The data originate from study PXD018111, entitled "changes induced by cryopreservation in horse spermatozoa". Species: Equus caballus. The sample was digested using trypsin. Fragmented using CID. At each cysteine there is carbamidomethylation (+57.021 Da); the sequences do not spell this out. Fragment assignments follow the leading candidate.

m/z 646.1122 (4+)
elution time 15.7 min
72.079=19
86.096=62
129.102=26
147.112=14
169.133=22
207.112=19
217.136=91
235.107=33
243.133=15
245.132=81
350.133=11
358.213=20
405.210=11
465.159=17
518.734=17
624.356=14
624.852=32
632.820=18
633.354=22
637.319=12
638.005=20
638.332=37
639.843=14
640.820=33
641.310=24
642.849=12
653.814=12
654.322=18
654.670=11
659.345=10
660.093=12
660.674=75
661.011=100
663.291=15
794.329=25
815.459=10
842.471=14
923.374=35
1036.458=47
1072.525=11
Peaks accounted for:
86.096	Imm-L/I
129.102	y1-H2O
72.079	Imm-V
243.133	b2
147.112	y1
Interpretation: IEAEREPKPEPKPVEEVVLPPAK
Assignment confidence: 60%
Measured neutral mass: 2580.420 Da